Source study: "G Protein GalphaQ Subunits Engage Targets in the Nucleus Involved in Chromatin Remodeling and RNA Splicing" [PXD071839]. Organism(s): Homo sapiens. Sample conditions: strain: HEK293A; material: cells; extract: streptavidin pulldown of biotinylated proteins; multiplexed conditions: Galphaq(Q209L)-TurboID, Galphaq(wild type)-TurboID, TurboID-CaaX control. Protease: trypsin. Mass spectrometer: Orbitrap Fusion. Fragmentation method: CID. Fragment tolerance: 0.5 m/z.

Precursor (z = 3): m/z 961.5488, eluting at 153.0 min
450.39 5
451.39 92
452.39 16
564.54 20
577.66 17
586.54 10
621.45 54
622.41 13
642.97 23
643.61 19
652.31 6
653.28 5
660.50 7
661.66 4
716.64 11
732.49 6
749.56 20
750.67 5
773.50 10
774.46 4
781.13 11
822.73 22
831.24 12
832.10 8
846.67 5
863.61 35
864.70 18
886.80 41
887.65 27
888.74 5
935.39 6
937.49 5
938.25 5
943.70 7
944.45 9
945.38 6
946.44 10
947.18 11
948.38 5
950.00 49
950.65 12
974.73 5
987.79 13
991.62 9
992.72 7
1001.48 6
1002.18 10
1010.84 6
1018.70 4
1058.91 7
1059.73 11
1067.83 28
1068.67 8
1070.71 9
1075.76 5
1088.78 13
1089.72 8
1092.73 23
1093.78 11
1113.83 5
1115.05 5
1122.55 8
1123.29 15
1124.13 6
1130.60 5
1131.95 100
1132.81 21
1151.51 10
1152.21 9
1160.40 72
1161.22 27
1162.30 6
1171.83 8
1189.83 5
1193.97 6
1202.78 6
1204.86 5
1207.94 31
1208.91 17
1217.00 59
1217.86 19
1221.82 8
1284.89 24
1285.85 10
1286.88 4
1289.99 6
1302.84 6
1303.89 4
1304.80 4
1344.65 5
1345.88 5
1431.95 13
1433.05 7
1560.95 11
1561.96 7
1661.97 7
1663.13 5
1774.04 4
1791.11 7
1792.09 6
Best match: (+304.21)-LLEIITTTIEETETQNQGIK(+304.21) (confident)
Elemental formula: C114[13C]14H218N26[15N]4O43
Calculated monoisotopic mass: 2881.6145 Da
Mass error: +3.5 ppm
Intensity explained: 67%
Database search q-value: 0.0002
Source protein: Epiplakin (EPPK1, P58107)
Protein's organism: Homo sapiens
Stretches of unproven order: L1-E3
Ions assigned: 451.39 (y1), 452.39 (y1 13C), 564.54 (y2), 621.45 (y3), 622.41 (y3 13C), 660.50 (b3), 716.64 (b10²⁺), 732.49 (y4-NH3), 749.56 (y4), 750.67 (y4 13C), 773.50 (b4), 774.46 (b4 13C), 781.13 (b11²⁺), 822.73 (b12-H2O²⁺), 846.67 (y5-NH3), 863.61 (y5), 864.70 (y5 13C), 886.80 (b5), 887.65 (b5 13C), 946.44 (b14²⁺), 974.73 (y6-NH3), 987.79 (b6), 991.62 (y6), 992.72 (y6 13C), 1010.84 (b15²⁺), 1067.83 (b16²⁺), 1070.71 (b7-H2O), 1075.76 (y7-NH3), 1088.78 (b7), 1089.72 (b7 13C), 1092.73 (y7), 1093.78 (y7 13C), 1131.95 (b17²⁺), 1160.40 (b18²⁺), 1171.83 (b8-H2O), 1189.83 (b8), 1207.94 (b19-H2O²⁺), 1217.00 (b19²⁺), 1221.82 (y8), 1284.89 (b9-H2O), 1285.85 (b9-H2O 13C), 1302.84 (b9), 1303.89 (b9 13C), 1431.95 (b10), 1433.05 (b10 13C), 1560.95 (b11), 1561.96 (b11 13C), 1661.97 (b12), 1663.13 (b12 13C), 1791.11 (b13), 1792.09 (b13 13C)